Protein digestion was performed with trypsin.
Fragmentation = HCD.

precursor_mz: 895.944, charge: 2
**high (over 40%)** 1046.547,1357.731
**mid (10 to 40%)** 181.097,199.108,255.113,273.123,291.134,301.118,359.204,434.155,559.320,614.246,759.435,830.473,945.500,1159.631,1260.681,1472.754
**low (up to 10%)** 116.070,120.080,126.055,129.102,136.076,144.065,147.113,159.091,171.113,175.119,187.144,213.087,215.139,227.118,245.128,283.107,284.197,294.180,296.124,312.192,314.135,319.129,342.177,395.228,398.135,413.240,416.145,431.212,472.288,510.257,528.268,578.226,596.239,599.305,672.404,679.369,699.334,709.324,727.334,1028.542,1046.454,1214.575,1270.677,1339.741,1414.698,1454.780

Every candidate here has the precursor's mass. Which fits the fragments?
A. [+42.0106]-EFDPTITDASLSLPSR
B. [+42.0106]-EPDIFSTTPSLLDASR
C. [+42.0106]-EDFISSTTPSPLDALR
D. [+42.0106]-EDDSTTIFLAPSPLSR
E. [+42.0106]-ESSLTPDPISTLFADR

Candidate A: [+42.0106]-EFDPTITDASLSLPSR. A count of matched b and y ions gives 16 for A, 1 for B, 4 for C, 3 for D and 1 for E.

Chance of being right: 99%
Marked peaks: 175.12 = y1 | 359.20 = y3 | 472.29 = y4 | 559.32 = y5 | 672.40 = y6 | 759.44 = y7 | 830.47 = y8 | 945.50 = y9 | 1046.55 = y10 | 1159.63 = y11 | 1260.68 = y12 | 1357.73 = y13 | 679.37 = y13++ | 1472.75 = y14 | 319.13 = b2 | 434.16 = b3 | 342.18 = y3-NH3 | 1028.54 = y10-H2O | 301.12 = b2-H2O | 416.15 = b3-H2O | 614.25 = b5-H2O | 727.33 = b6-H2O | 144.07 = a1 | 291.13 = a2 | 171.11 = internal PT-CO | 181.10 = internal PT-H2O | 187.14 = internal TI-CO | 199.11 = internal PT | 213.09 = internal DP | 215.14 = internal TI | 294.18 = internal PTI-H2O | 296.12 = internal DPT-H2O | 312.19 = internal PTI | 314.14 = internal DPT | 413.24 = internal PTIT | 431.21 = internal TITD | 528.27 = internal PTITD | 599.31 = internal PTITDA | 120.08 = Imm-F